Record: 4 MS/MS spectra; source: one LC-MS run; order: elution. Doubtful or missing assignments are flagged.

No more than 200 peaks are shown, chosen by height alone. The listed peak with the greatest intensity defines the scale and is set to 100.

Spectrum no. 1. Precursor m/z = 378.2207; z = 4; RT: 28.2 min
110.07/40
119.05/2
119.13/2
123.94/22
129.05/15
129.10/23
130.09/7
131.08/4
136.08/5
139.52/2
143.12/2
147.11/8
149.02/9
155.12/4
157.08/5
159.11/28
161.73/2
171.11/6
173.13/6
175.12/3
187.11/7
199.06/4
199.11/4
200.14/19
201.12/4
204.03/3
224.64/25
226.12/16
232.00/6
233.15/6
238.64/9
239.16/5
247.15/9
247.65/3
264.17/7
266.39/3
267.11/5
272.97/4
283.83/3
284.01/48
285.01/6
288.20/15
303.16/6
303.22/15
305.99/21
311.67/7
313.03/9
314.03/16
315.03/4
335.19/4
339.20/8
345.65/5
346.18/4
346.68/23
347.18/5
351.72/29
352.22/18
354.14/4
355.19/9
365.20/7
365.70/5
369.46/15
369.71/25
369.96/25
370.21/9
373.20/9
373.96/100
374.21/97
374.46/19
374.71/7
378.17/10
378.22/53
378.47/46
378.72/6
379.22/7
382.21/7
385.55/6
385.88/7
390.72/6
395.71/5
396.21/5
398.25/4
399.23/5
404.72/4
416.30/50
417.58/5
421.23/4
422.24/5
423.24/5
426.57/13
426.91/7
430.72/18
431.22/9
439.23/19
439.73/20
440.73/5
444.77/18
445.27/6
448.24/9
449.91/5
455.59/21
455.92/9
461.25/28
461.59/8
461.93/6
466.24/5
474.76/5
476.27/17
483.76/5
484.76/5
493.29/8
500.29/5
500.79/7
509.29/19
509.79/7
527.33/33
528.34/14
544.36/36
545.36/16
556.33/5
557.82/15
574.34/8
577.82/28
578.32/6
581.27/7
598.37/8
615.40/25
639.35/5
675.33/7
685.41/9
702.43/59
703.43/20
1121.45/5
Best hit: KNIHESVSAQIRK (99%)
Modifications: none
Peak annotations: y1 at 147.11, y2 at 303.22, y3 at 416.30, y4 at 544.36, y5 at 615.40, y6 at 702.43, y6^2+ at 351.72, y8^2+ at 444.77, y9^2+ at 509.29, y10^2+ at 577.82, y10^3+ at 385.55, y11^3+ at 423.24, y12^3+ at 461.25, b4 at 493.29, b4^2+ at 247.15, b5^2+ at 311.67, b6^2+ at 355.19, b7^2+ at 404.72, b8^2+ at 448.24, y1-18 at 129.10, y1-17 at 130.09, y3-17^2+ at 200.14, y4-17 at 527.33, y4-17^2+ at 264.17, y5-17 at 598.37, y6-17 at 685.41, y9-18^2+ at 500.29, b2-17 at 226.12, b3-17 at 339.20, b4-17 at 476.27, b4-17^2+ at 238.64, b5-17^2+ at 303.16, b6-18^2+ at 346.18, b6-17^2+ at 346.68, b7-18^2+ at 395.71, b7-17^2+ at 396.21, b8-18^2+ at 439.23, b8-17^2+ at 439.73, b9-18^2+ at 474.76, prec-17^4+ at 373.96, prec^4+ at 378.22, int(SV-28) at 159.11, int(SV) at 187.11, int(HE) at 267.11, int(HES) at 354.14, int(QIR) at 398.25, imm. H at 110.07, b4^2+ M+1 at 247.65, b6-17^2+ M+1 at 347.18, y6^2+ M+1 at 352.22, prec-17^4+ M+1 at 374.21, prec-17^4+ M+2 at 374.46, prec-17^4+ M+3 at 374.71, prec^4+ M+1 at 378.47, prec^4+ M+2 at 378.72, y10^3+ M+1 at 385.88, y8^2+ M+1 at 445.27, y9^2+ M+1 at 509.79, y4-17 M+1 at 528.34, y4 M+1 at 545.36, y10^2+ M+1 at 578.32, y6 M+1 at 703.43

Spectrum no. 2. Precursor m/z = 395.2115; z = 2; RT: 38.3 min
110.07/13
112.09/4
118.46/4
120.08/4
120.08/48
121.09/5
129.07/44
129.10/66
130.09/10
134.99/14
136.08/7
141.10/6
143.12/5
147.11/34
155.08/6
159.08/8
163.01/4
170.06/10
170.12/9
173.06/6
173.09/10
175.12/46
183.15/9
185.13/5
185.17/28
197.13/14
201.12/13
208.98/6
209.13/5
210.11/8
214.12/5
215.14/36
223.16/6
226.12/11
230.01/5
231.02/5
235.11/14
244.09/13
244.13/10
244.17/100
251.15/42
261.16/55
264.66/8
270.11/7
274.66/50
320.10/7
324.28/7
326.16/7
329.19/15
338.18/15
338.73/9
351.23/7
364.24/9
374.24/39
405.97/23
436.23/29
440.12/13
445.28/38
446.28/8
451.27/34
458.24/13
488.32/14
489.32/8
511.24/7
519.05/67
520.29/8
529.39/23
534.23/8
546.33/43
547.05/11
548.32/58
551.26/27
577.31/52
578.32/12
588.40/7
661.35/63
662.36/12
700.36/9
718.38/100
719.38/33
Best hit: AGDTALNK (99%)
Modifications: none
Peak annotations: y1 at 147.11, y2 at 261.16, y3 at 374.24, y4 at 445.28, y5 at 546.33, y6 at 661.35, y7 at 718.38, b2 at 129.07, b3 at 244.09, y1-18 at 129.10, y1-17 at 130.09, y2-17 at 244.13, y5-18^2+ at 264.66, y7-18 at 700.36, y4 M+1 at 446.28, y6 M+1 at 662.36, y7 M+1 at 719.38

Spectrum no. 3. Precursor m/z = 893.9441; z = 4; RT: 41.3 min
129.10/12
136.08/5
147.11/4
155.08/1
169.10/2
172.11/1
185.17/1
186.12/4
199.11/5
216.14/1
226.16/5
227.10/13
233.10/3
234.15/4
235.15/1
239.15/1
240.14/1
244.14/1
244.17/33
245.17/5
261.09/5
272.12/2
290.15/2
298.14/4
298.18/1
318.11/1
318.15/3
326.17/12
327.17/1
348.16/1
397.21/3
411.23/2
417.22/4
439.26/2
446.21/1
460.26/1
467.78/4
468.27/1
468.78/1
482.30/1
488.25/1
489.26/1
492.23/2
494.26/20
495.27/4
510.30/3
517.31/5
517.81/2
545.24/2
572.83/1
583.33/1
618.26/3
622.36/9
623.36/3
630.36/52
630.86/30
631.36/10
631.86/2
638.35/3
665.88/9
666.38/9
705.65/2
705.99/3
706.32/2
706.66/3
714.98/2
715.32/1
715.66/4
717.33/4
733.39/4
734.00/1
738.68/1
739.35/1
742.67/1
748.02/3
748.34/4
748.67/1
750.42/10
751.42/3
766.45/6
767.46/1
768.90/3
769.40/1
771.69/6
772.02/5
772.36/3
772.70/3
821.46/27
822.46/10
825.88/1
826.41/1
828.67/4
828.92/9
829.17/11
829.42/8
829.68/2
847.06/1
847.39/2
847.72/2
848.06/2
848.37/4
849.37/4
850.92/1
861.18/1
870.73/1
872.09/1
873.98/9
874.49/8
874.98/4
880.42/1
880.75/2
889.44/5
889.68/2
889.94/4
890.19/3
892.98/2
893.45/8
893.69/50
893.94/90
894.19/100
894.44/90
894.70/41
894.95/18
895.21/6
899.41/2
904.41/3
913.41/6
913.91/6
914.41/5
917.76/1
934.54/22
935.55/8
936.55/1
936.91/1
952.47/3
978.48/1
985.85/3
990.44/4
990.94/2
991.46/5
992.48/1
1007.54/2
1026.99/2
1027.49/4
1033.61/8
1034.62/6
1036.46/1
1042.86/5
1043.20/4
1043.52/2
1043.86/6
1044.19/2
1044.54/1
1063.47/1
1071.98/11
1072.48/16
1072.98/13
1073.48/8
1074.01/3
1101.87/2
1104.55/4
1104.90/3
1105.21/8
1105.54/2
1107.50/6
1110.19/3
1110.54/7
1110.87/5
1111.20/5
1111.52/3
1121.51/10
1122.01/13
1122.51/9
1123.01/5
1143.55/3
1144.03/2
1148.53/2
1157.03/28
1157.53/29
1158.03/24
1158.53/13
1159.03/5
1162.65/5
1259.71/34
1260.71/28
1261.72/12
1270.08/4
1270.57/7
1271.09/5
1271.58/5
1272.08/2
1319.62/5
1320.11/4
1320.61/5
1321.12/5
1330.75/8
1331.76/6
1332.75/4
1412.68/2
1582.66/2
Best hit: GLSKMEGKGDVM[Oxidation]STAC[Carbamidomethyl]GTPGYVAPEVLAQKPYSK (50%) or GLSKM[Oxidation]EGKGDVMSTAC[Carbamidomethyl]GTPGYVAPEVLAQKPYSK (35%)
Positional isomers that this scan does not fully resolve.
Peak annotations, taking the likeliest candidate: y1 at 147.11, y2 at 234.15, y3 at 397.21, y3^2+ at 199.11, y4 at 494.26, y5 at 622.36, y6 at 750.42, y7 at 821.46, y7^2+ at 411.23, y8 at 934.54, y8^2+ at 467.78, y9 at 1033.61, y9^2+ at 517.31, y10 at 1162.65, y11 at 1259.71, y11^2+ at 630.36, y12 at 1330.75, y12^2+ at 665.88, y16^2+ at 873.98, b21^2+ at 1072.48, b22^3+ at 748.34, b25^2+ at 1270.57, b26^2+ at 1320.11, b26^3+ at 880.42, y1-18 at 129.10, y2-18 at 216.14, y6-17 at 733.39, y10-18^2+ at 572.83, b3-18 at 240.14, b16-18^2+ at 825.88, b21-18^2+ at 1063.47, b23-18^2+ at 1148.53, prec-18^4+ at 889.44, prec^4+ at 893.94, int(PG) at 155.08, int(AP) at 169.10, int(GK) at 186.12, int(KP) at 226.16, int(PE) at 227.10, int(ME-28) at 233.10, int(ME) at 261.09, int(GDV) at 272.12, int(APE) at 298.14, int(MEG) at 318.11, int(PGY) at 318.15, int(PEV) at 326.17, int(PYS) at 348.16, int(PGYV) at 417.22, int(PEVL) at 439.26, int(KMEG) at 446.21, int(PGYVA) at 488.25, int(PEVLA) at 510.30, int(PEVLAQ) at 638.35, imm. Y at 136.08, y2 M+1 at 235.15, int(PEV) M+1 at 327.17, y8^2+ M+1 at 468.27, y8^2+ M+2 at 468.78, y4 M+1 at 495.27, y9^2+ M+1 at 517.81, y5 M+1 at 623.36, y11^2+ M+1 at 630.86, y11^2+ M+2 at 631.36, y11^2+ M+3 at 631.86, y12^2+ M+1 at 666.38, b22^3+ M+1 at 748.67, y6 M+1 at 751.42, y7 M+1 at 822.46, b26^3+ M+1 at 880.75, prec^4+ M+1 at 894.19, prec^4+ M+2 at 894.44, prec^4+ M+3 at 894.70, y8 M+1 at 935.55, y8 M+2 at 936.55, b21^2+ M+1 at 1072.98, b21^2+ M+2 at 1073.48, y11 M+1 at 1260.71, y11 M+2 at 1261.72, b26^2+ M+1 at 1320.61, b26^2+ M+2 at 1321.12, y12 M+1 at 1331.76

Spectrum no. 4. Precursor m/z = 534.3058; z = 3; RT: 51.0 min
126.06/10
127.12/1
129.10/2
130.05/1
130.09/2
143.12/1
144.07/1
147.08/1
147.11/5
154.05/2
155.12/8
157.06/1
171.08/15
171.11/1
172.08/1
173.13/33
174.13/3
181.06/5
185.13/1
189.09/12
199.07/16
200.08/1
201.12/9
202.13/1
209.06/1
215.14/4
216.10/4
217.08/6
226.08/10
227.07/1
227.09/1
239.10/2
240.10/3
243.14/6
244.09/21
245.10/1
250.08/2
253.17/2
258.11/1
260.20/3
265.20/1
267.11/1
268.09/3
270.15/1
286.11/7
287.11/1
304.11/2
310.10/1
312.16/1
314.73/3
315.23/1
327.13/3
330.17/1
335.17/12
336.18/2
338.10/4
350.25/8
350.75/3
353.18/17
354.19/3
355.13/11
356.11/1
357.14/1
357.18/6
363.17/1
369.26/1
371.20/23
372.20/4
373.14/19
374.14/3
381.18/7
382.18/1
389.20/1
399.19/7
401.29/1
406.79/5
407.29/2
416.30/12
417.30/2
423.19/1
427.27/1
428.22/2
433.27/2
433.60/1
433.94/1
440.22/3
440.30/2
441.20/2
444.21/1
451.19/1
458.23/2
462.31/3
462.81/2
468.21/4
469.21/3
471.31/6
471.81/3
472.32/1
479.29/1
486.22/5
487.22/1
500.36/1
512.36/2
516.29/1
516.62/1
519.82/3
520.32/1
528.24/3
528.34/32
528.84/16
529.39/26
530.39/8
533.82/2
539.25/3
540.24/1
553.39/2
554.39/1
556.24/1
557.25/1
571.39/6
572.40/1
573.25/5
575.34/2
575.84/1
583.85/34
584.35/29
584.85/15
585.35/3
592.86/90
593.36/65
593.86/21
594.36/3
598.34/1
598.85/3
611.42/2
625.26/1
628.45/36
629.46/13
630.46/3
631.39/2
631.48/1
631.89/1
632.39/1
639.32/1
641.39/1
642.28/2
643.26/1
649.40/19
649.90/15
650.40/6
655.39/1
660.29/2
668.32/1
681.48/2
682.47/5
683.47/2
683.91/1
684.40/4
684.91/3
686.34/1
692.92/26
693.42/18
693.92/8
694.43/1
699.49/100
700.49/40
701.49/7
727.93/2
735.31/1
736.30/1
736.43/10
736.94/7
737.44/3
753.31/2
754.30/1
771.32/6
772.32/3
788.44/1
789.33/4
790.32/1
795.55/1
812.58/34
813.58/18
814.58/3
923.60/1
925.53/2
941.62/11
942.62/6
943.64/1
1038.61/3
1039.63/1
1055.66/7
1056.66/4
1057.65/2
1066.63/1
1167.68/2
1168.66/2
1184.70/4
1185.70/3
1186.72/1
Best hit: ESSIENEIAVLRKI (99%)
Modifications: none
Peak annotations: y2 at 260.20, y3 at 416.30, y4 at 529.39, y4^2+ at 265.20, y5 at 628.45, y5^2+ at 314.73, y6 at 699.49, y6^2+ at 350.25, y7 at 812.58, y7^2+ at 406.79, y8 at 941.62, y8^2+ at 471.31, y9 at 1055.66, y9^2+ at 528.34, y10 at 1184.70, y10^2+ at 592.86, y11^2+ at 649.40, y11^3+ at 433.27, y12^2+ at 692.92, y13^2+ at 736.43, b2 at 217.08, b3 at 304.11, b6 at 660.29, b7 at 789.33, y4-17 at 512.36, y5-17 at 611.42, y6-17 at 682.47, y7-17 at 795.55, y8-18 at 923.60, y8-18^2+ at 462.31, y9-17^2+ at 519.82, y10-17 at 1167.68, y10-18^2+ at 583.85, y12-18^2+ at 683.91, y12-17^2+ at 684.40, b2-18 at 199.07, b3-18 at 286.11, b4-18 at 399.19, b5-18 at 528.24, b6-18 at 642.28, b6-17 at 643.26, b7-18 at 771.32, a2 at 189.09, int(AV-28) at 143.12, int(AV) at 171.11, int(SI-28) at 173.13, int(IA) at 185.13, int(SI) at 201.12, int(IE-28) at 215.14, int(EN-28) at 216.10, int(EN-18) at 226.08, int(IE) at 243.14, int(EN) at 244.09, int(SIE-18) at 312.16, int(SIE) at 330.17, int(ENE-18) at 355.13, int(IEN) at 357.18, int(VLR) at 369.26, int(ENE) at 373.14, int(NEIA) at 428.22, int(AVLR) at 440.30, int(SIEN) at 444.21, int(IENE) at 486.22, int(SI-28) M+1 at 174.13, b2-18 M+1 at 200.08, int(SI) M+1 at 202.13, int(EN-18) M+1 at 227.09, int(EN) M+1 at 245.10, b3-18 M+1 at 287.11, y5^2+ M+1 at 315.23, y6^2+ M+1 at 350.75, int(ENE) M+1 at 374.14, y7^2+ M+1 at 407.29, y3 M+1 at 417.30, y11^3+ M+1 at 433.60, y11^3+ M+2 at 433.94, y8-18^2+ M+1 at 462.81, y8^2+ M+1 at 471.81, y8^2+ M+2 at 472.32, int(IENE) M+1 at 487.22, y9-17^2+ M+1 at 520.32, y9^2+ M+1 at 528.84, y4 M+1 at 530.39, y10-18^2+ M+1 at 584.35, y10-18^2+ M+2 at 584.85, y10-18^2+ M+3 at 585.35, y10^2+ M+1 at 593.36, y10^2+ M+2 at 593.86, y10^2+ M+3 at 594.36, y5 M+1 at 629.46, y5 M+2 at 630.46, y11^2+ M+1 at 649.90, y11^2+ M+2 at 650.40, y6-17 M+1 at 683.47, y12^2+ M+1 at 693.42, y12^2+ M+2 at 693.92, y6 M+1 at 700.49, y6 M+2 at 701.49, y13^2+ M+1 at 736.94, y13^2+ M+2 at 737.44, b7-18 M+1 at 772.32, y7 M+1 at 813.58, y7 M+2 at 814.58, y8 M+1 at 942.62, y9 M+1 at 1056.66, y10 M+1 at 1185.70

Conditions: organism=Homo sapiens. Precursors were fragmented using HCD.